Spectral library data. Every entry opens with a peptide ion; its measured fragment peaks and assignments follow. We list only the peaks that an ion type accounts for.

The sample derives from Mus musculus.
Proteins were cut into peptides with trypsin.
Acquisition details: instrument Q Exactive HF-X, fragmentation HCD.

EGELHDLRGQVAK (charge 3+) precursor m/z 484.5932
m=102.056;h=24.3(a1) m=110.072;h=24.9(immonium H) m=129.103;h=55.5(y1-18) m=130.087;h=37.6(y1-17) m=143.118;h=5.6(internal VA-28)
m=147.113;h=46.0(y1) m=169.061;h=11.9(b2-18) m=171.113;h=9.5(internal VA) m=187.072;h=8.3(b2) m=200.140;h=5.4(y2-18)
m=218.150;h=16.2(y2) m=253.093;h=15.2(internal HD) m=298.103;h=8.7(b3-18) m=316.115;h=6.7(b3) m=379.556;h=5.9(y10^3+)
m=386.246;h=100.0(y7^2+) m=441.578;h=7.0(y12^3+) m=443.759;h=20.3(y8^2+) m=478.589;h=76.0(p-18^3+) m=512.289;h=54.3(y9^2+)
m=548.242;h=13.4(b5-18) m=559.274;h=60.0(b10-18^2+) m=568.279;h=8.0(b10^2+) m=568.837;h=20.1(y10^2+) m=608.808;h=26.7(b11-18^2+)
m=633.353;h=6.8(y11^2+) m=644.325;h=16.6(b12-18^2+) m=653.335;h=9.8(b12^2+) m=661.864;h=13.3(y12^2+) m=663.274;h=35.9(b6-18)
m=886.515;h=6.6(y8)
Probability: 99%